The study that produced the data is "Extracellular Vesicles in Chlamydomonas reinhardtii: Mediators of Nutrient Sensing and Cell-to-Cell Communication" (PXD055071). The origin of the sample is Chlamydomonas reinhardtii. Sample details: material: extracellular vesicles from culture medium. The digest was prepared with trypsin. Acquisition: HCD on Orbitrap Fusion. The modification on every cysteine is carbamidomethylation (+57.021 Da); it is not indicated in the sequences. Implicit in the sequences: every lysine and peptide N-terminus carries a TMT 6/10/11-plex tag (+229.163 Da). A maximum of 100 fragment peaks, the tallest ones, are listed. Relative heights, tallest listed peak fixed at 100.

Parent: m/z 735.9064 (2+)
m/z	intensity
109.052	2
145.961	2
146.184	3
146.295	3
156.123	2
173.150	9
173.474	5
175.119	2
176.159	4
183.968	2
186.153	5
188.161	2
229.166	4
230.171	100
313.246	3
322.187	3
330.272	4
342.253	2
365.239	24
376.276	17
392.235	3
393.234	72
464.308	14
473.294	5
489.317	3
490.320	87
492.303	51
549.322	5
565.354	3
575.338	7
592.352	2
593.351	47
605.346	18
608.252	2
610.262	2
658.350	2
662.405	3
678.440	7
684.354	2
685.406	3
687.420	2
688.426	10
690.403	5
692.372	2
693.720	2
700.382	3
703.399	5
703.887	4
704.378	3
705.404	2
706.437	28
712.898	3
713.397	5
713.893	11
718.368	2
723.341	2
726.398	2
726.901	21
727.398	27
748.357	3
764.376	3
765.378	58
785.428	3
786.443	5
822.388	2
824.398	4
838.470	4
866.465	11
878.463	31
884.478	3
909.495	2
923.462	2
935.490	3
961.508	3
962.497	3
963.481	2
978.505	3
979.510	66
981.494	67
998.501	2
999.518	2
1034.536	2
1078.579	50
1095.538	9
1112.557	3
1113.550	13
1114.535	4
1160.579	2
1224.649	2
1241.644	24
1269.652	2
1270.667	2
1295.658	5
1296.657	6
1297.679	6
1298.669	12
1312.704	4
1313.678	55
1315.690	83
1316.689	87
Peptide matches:
1) YVTICDNK (prob. 0.99)
Modified residues: only the fixed ones
Matched intensity: 64%
Cleavages seen: 7 of 7
Source protein: Chitinase (CHLRE_10g458350v5, A0A2K3DBP7)
Organism: Chlamydomonas reinhardtii
Observed mass: 1469.798 Da
Residues the ladder does not order: none
Ion assignments: y1 = 376.28 | y2 = 490.32 | y3 = 605.35 | y4 = 765.38 | y5 = 878.46 | y6 = 979.51 | y7 = 1078.58 | b1 = 393.23 | b2 = 492.30 | b3 = 593.35 | b4 = 706.44 | b5 = 866.47 | b6 = 981.49 | b7 = 1095.54 | y2-NH3 = 473.29 | y4-NH3 = 748.36 | y6-H2O = 961.51 | b3-H2O = 575.34 | b4-H2O = 688.43 | b6-H2O = 963.48 | a1 = 365.24 | a2 = 464.31 | a3 = 565.35 | a4 = 678.44 | a5 = 838.47 | prec-H2O++ = 726.90 | prec-NH3++ = 727.40 | tag ion = 230.17